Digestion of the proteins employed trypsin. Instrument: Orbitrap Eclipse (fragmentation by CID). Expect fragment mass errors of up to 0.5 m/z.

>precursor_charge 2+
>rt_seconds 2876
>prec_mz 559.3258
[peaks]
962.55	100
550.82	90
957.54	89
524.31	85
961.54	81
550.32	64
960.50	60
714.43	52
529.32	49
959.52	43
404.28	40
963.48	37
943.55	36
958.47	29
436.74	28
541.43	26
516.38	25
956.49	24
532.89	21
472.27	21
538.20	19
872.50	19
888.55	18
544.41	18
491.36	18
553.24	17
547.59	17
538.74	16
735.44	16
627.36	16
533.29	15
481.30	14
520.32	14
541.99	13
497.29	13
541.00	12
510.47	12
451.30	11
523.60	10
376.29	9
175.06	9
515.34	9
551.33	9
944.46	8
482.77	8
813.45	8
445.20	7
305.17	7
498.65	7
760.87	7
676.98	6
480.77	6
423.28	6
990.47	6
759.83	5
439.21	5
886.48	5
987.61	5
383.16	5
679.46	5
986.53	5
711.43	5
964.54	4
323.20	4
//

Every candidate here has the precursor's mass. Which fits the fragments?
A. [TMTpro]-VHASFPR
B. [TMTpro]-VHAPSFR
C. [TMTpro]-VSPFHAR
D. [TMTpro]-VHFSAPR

Choice C ([TMTpro]-VSPFHAR).

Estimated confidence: 98%
Peak labels: y1 175.06; a1 376.29; y3 383.16; b1 404.28; b5++ 436.74; b6++ 472.27; b2 491.36; p-H2O++ 550.32; y5 627.36; y6 714.43; b4 735.44; b5 872.50; b6 943.55; b6 13C 944.46